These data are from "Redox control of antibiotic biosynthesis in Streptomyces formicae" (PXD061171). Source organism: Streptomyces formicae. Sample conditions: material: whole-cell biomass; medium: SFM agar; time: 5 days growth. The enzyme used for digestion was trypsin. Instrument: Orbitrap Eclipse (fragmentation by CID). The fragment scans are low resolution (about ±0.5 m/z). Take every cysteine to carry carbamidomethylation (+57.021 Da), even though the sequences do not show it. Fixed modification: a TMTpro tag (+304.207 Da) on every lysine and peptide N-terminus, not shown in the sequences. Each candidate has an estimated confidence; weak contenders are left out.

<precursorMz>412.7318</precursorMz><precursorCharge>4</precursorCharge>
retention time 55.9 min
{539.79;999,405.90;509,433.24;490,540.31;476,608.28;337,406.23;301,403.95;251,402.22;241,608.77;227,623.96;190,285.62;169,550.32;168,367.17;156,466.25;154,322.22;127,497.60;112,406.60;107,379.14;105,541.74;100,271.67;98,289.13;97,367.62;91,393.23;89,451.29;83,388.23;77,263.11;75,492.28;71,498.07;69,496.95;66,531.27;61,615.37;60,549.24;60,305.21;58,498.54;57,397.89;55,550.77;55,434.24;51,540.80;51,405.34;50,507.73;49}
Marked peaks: b2++ at 285.62, y2+ at 289.13, y6++ at 388.23, y3+ at 402.22, a1+ at 405.34, y9+++ at 405.90, b1+ at 433.24, b1+ isotope at 434.24, y7++ at 466.25, y8++ at 539.79, y4+ at 549.24, b6++ at 550.32, y9++ at 608.28, b7++ at 623.96
Candidate: QHFRPEFLNR (99%)
Formula: C69[13C]7H115N21[15N]2O18
Calculated monoisotopic mass: 1646.8966 Da
Bond coverage: 7 of 9
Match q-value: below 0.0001
Neutral mass: 1646.898 Da
Order not shown by the fragments: P5-E6, N9-R10